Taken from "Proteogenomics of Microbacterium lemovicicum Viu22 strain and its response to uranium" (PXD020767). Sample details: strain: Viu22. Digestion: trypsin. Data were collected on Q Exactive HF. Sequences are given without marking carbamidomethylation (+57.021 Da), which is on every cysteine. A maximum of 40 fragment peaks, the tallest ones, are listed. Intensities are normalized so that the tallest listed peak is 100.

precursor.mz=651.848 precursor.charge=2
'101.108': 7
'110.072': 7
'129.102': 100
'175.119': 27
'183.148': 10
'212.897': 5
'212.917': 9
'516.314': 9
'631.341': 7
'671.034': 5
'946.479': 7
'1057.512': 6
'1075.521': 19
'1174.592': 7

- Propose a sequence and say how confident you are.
  #1 KVESLDDLVER: almost certain, 99%

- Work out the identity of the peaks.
  175.119 [y1 +R], 516.314 [y4 +LVE], 631.341 [y5 +D], 946.479 [y8 +SLD], 1075.521 [y9 +E], 1174.592 [y10 +V], 1057.512 [y9-H2O], 101.108 [a1]

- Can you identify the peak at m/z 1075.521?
  The peak at m/z 1075.521 is the ion y9, which here means the last 9 residues (ESLDDLVER), charge 1+.